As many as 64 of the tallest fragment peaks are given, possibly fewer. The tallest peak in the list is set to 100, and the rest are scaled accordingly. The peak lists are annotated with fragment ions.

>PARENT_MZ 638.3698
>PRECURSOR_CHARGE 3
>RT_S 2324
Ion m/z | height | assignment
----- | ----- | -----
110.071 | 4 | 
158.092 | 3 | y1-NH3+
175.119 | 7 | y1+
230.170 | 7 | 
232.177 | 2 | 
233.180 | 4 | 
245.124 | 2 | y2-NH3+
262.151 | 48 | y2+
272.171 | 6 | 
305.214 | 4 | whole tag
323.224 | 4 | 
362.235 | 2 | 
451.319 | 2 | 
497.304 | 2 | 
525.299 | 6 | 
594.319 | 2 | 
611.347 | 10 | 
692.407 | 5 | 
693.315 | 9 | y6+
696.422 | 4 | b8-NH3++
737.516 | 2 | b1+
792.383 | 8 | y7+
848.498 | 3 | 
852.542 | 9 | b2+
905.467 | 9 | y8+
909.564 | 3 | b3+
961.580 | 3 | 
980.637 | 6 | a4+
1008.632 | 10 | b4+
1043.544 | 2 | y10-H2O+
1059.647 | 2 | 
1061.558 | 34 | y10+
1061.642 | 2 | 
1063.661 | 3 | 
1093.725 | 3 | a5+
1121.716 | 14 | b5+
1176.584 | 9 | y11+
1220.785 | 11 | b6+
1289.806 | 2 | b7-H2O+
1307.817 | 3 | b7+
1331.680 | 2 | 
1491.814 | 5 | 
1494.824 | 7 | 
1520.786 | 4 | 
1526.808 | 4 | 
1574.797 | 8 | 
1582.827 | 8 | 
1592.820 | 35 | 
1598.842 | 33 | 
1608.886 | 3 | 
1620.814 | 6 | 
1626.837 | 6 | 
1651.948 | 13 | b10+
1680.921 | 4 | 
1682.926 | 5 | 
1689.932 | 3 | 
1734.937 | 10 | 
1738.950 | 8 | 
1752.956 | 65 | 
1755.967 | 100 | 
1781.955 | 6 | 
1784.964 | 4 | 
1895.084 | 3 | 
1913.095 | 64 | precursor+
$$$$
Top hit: [TMTpro]-K[TMTpro]DGVLVSTQDSR (prob. 99%)
Modified residues: a TMTpro tag on the N-terminus and a TMTpro tag on K1; Theoretical neutral mass: 1912.0875 Da; Matched intensity: 41%; Bond coverage: 9 of 11; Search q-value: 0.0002; Protein match: Roundabout homolog 1 (Robo1, O55005); Location: 490-501; Organism: Rattus norvegicus; Observed mass: 1912.088 Da

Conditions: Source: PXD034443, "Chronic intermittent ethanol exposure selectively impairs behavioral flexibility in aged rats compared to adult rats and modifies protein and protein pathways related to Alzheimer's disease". Taxon: Rattus norvegicus. Recorded for this sample: material: hippocampus; time: aged (70 weeks old at start); tmt mix: ethanol gavage and water gavage rats; fraction: 17. Digestion protease: trypsin. Acquisition was done on Q Exactive HF.